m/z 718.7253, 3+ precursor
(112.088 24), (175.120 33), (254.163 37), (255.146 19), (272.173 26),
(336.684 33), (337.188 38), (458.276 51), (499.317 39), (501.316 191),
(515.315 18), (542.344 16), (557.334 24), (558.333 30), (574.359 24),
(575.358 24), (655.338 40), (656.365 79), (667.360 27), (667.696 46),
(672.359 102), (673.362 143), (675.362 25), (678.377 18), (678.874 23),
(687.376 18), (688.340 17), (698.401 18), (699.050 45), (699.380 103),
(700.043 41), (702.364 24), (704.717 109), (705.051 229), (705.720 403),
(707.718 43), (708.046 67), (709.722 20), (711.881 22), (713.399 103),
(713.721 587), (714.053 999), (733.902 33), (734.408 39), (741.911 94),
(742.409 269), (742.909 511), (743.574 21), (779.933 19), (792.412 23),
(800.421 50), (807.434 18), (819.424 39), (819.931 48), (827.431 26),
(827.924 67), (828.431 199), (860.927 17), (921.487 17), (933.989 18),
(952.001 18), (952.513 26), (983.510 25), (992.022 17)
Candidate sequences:
  PRFRDPQLTSRPSDKTPR - high
Modified residues: none
Molecular formula: C92H152N32O28
Share of listed intensity explained: 12%
Bond coverage: 6 of 17
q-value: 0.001
Ions assigned: y4 = 501.316 | b5 = 672.359 | y13^2 = 741.911 | b5-NH3 = 655.338 | b2 = 254.163 | b5^2 = 336.684 | y1 = 175.120 | b14^2 = 827.431 | y2 = 272.173 | b4 = 557.334 | imm(R-NH3) = 112.088 | y2-NH3 = 255.146

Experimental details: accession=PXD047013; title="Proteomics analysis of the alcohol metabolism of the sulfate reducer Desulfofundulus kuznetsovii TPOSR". Taxonomy: Desulfofundulus sp. TPOSR. Enzymatic digestion was performed using trypsin. Fragmentation was carried out by HCD, with Orbitrap Exploris 480 as the instrument.